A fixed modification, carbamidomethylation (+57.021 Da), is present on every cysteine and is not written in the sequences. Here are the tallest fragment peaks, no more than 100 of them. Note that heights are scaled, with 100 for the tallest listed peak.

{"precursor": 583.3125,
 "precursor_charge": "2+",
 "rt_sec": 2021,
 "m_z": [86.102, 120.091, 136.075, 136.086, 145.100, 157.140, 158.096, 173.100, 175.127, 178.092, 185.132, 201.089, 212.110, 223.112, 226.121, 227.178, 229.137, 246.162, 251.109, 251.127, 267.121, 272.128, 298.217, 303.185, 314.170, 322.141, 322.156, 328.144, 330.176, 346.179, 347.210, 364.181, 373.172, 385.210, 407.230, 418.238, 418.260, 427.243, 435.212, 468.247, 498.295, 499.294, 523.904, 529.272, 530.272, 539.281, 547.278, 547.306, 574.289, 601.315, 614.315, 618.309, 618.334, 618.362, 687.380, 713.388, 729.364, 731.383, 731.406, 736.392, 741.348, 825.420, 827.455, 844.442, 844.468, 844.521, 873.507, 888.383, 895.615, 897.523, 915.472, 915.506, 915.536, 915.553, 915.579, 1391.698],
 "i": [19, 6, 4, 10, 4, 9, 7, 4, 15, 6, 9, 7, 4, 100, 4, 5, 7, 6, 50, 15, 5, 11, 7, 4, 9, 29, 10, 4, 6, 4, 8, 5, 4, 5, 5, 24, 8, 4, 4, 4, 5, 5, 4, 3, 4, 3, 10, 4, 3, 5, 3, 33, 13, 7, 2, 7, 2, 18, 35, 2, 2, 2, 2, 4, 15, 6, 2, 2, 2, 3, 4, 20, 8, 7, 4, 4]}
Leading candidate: SYAILAEATAR (0.99)
Monoisotopic mass: 1164.6139 Da | Error: -2.9 ppm | Intensity explained: 61% | Protein's organism: Helicobacter pylori
What each peak is: immonium Y (136.075), y1-NH3 (158.096), internal-AI (185.132), internal-AE (201.089), a2 (223.112), internal-IL (227.178), y2-NH3 (229.137), y2 (246.162), b2 (251.109), internal-AEA (272.128), internal-AIL (298.217), internal-LAE (314.170), b3 (322.141), y3-NH3 (330.176), y3 (347.210), internal-AEAT (373.172), internal-LAEA (385.210), a4 (407.230), y4 (418.238), b4 (435.212), y5-H2O (529.272), y5-NH3 (530.272), y5 (547.278), p-H2O^2 (574.289), b6-H2O (601.315), y6 (618.309), y7-H2O (713.388), y7 (731.406), y8-NH3 (827.455), y8 (844.468), y9-H2O (897.523), y9 (915.536)

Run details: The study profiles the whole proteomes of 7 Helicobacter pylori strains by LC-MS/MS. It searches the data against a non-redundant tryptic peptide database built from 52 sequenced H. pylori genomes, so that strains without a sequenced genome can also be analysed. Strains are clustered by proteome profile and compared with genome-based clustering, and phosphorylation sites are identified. Protein cleavage by trypsin.